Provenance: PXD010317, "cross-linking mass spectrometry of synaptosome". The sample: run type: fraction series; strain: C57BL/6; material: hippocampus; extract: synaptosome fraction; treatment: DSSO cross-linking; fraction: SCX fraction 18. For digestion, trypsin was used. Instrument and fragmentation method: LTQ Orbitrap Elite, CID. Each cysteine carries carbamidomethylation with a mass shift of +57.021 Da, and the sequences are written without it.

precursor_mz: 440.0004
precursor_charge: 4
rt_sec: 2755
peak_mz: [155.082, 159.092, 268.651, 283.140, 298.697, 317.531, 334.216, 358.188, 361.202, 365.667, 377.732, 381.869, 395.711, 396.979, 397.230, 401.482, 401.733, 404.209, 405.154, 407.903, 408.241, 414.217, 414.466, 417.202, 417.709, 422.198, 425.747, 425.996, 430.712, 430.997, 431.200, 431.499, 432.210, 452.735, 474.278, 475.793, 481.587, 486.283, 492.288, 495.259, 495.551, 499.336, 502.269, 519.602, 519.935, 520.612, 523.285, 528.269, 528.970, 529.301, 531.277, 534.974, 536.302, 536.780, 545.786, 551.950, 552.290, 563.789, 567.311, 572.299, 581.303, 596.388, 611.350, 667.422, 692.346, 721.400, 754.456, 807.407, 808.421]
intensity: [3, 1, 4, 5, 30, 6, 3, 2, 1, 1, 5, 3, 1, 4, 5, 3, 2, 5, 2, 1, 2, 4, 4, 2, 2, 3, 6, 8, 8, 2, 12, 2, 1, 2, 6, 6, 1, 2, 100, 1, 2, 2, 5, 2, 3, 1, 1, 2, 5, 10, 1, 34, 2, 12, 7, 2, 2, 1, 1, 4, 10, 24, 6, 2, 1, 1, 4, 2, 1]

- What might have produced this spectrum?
  GPQPRPSSPVSAPVRPK (99%)

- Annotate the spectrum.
  y4 499.336 | y5 596.388 | y5²⁺ 298.697 | y6 667.422 | y6²⁺ 334.216 | y7 754.456 | y7²⁺ 377.732 | y9²⁺ 475.793 | y9³⁺ 317.531 | y12²⁺ 611.350 | y12³⁺ 407.903 | y14³⁺ 492.288 | y15³⁺ 534.974 | y15⁴⁺ 401.482 | y16⁴⁺ 425.747 | b2 155.082 | b3 283.140 | b5²⁺ 268.651 | b8 807.407 | b8²⁺ 404.209 | b9²⁺ 452.735 | b10²⁺ 502.269 | b11²⁺ 545.786 | b12²⁺ 581.303 | b11-H2O²⁺ 536.780 | b12-H2O²⁺ 572.299 | y15⁴⁺ M+1 401.733 | y12³⁺ M+1 408.241 | y16⁴⁺ M+1 425.996